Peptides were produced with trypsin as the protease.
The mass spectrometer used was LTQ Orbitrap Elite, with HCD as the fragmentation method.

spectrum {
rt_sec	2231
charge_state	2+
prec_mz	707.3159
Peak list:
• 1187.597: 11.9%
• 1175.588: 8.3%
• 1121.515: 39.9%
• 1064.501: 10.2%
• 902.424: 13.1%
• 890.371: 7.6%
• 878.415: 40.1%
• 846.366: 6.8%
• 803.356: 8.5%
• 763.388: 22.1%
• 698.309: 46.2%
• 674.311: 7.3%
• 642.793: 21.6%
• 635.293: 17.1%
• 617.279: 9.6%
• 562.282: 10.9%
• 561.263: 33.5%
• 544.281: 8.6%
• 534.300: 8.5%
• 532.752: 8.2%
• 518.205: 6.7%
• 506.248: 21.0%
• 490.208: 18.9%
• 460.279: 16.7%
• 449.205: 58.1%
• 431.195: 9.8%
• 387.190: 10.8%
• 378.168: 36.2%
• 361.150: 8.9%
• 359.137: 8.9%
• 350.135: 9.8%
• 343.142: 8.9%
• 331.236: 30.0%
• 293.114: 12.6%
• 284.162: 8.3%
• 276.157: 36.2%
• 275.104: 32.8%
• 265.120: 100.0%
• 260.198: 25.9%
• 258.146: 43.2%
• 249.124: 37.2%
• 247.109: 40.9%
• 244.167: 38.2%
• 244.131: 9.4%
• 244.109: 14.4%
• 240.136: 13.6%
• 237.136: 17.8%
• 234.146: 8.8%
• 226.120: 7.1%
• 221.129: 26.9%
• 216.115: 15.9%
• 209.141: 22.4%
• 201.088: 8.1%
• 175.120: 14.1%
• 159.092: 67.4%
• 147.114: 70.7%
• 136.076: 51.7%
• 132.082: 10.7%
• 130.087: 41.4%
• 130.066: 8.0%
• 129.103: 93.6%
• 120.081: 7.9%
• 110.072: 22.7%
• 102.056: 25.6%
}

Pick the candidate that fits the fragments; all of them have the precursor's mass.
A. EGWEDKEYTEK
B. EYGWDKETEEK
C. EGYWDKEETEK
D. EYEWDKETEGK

It is B, EYGWDKETEEK. b and y ion matches: 3 for A, 13 for B, 10 for C and 5 for D.

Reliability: 0.99
Identified fragments: a2 (265.120) | y1-H2O (129.103) | y1 (147.114) | Imm-W (159.092) | Imm-Y (136.076) | precursor-H2O++ (698.309) | y2-H2O (258.146) | y1-NH3 (130.087) | y7 (878.415) | y9 (1121.515) | y2 (276.157) | y9++ (561.263) | b2-H2O (275.104) | a1 (102.056) | y6 (763.388) | y10++ (642.793) | y4 (506.248) | y5 (635.293) | internal GW-CO (216.115) | internal GW (244.109) | b2 (293.114) | y3-H2O (387.190) | y8 (1064.501) | b3 (350.135) | y7-NH3++ (431.195) | y5-H2O (617.279) | internal DK (244.131) | internal GWD (359.137) | y8++ (532.752) | b7-H2O (890.371) | b4-H2O (518.205)